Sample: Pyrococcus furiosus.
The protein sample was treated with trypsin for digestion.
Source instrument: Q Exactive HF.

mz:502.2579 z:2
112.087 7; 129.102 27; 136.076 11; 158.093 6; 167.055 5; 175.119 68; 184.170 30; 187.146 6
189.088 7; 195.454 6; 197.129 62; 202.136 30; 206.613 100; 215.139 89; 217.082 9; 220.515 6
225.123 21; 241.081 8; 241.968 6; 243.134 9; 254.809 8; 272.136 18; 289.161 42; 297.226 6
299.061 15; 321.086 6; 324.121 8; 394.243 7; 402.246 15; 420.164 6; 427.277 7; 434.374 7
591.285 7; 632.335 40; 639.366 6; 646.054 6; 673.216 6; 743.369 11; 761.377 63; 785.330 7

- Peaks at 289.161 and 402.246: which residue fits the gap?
  Taking the difference yields 113.085, in agreement with leucine or isoleucine (L/I), residue mass 113.084.

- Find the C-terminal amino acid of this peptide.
  Arginine [R].

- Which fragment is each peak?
  y1 +R at 175.119 | y2 +N at 289.161 | y3 +I at 402.246 | y5 +ET at 632.335 | y6 +E at 761.377 | b2 +EL at 243.134 | y1-NH3 at 158.093 | y2-NH3 at 272.136 | y6-H2O at 743.369 | b2-H2O at 225.123 | a2 at 215.139 | immonium R-NH3 at 112.087

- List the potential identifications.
  ELEETINR
Confidence in the match: very high

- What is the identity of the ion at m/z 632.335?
  The annotation at m/z 632.335 is y5, which stands for the last 5 residues (ETINR), charge 1+.

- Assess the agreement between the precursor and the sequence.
  Theory gives m/z 502.2564; the error is then +3.0 ppm.

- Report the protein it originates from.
  CobW/HypB/UreG nucleotide-binding domain-containing protein (PF0547, Q8U3C3), residues 386 to 393.